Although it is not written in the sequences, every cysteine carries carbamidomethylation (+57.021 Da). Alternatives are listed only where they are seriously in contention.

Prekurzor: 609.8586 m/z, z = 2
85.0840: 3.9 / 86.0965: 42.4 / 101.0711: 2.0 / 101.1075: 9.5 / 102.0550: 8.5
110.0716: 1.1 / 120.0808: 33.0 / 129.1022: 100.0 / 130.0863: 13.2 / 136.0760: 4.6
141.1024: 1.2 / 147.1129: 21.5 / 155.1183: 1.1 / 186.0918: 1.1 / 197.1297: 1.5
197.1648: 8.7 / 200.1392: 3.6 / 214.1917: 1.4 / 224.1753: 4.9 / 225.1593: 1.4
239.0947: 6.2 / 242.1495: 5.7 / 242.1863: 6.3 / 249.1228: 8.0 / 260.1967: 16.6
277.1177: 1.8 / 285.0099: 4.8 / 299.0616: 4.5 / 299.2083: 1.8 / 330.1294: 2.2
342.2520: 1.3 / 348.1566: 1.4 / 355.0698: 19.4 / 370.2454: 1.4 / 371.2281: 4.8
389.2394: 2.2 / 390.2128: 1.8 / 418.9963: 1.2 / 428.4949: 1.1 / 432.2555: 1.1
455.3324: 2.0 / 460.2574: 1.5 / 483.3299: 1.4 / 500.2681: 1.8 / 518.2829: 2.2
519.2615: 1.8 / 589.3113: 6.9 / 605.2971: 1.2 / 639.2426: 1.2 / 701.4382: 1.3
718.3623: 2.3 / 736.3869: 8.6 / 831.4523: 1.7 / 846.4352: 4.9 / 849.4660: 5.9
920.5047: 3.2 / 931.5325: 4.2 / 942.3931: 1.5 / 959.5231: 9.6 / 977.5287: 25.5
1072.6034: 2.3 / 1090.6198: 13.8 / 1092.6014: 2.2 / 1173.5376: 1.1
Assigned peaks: 147.1129 y1 +K | 260.1967 y2 +L | 389.2394 y3 +E | 518.2829 y4 +E | 736.3869 y6 +FA | 849.4660 y7 +L | 920.5047 y8 +A | 977.5287 y9 +G | 1090.6198 y10 +L | 242.1863 b2 +KL | 299.2083 b3 +G | 370.2454 b4 +A | 483.3299 b5 +L | 701.4382 b7 +FA | 959.5231 b9 +EE | 1072.6034 b10 +L | 129.1022 y1-H2O | 130.0863 y1-NH3 | 371.2281 y3-H2O | 500.2681 y4-H2O | 224.1753 b2-H2O | 225.1593 b2-NH3 | 101.1075 a1 | 214.1917 a2 | 342.2520 a4 | 455.3324 a5 | 242.1495 internal LGA | 330.1294 internal AEE | 348.1566 internal FAE | 86.0965 immonium L/I | 102.0550 immonium E | 120.0808 immonium F
First choice: KLGALFAEELK (0.99)
Chemical formula: C57H95N13O16
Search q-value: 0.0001
Source protein: Large ribosomal subunit protein uL18 (rplR, P56043)
Residues whose order the peaks leave open: F6-A7

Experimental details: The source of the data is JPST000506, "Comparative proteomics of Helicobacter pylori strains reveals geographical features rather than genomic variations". Sample conditions: organism: Helicobacter pylori. The proteins underwent trypsin digestion.